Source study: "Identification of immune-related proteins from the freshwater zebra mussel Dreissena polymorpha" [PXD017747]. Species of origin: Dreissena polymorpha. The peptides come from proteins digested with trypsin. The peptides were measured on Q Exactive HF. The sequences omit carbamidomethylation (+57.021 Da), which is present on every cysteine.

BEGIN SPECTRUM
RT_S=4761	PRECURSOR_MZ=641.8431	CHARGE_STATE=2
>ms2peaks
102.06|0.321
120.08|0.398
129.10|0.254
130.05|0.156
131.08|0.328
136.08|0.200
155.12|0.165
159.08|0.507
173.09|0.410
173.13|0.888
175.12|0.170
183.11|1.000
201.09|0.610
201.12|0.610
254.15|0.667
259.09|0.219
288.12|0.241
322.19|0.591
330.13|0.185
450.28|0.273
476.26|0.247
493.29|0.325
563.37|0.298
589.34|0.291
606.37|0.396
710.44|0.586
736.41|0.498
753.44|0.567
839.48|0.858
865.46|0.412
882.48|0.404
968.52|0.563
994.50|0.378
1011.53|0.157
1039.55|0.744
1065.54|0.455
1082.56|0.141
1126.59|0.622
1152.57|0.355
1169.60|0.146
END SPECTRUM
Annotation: y2 +RF (322.19), y3 +K(carb) (493.29), y4 +L (606.37), y5 +F (753.44), y6 +E (882.48), y7 +E (1011.53), y8 +A (1082.56), y9 +S (1169.60), b2 +LS (201.12), y3-NH3 (476.26), y4-NH3 (589.34), y5-NH3 (736.41), y6-NH3 (865.46), y7-NH3 (994.50), y8-NH3 (1065.54), y9-NH3 (1152.57), b2-H2O (183.11), b3-H2O (254.15), a2 (173.13), internal SA-CO (131.08), internal SA (159.08), internal AE-CO (173.09), internal AE (201.09), internal EE (259.09), internal SAE (288.12), internal AEE (330.13), E immonium (102.06), F immonium (120.08)
Suggested sequence: LSAEEFLK(carb)RF
Est. probability: 90%
Modified residues: carbamylation on K8 | Elemental formula: C59H91N15O17 | Theoretical neutral mass: 1281.6717 Da | Precursor mass error: -0.1 ppm | Explained intensity: 71% | Bond coverage: 8 of 9 | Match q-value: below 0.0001 | Observed mass: 1281.672 Da | Order taken from the database: R9-F10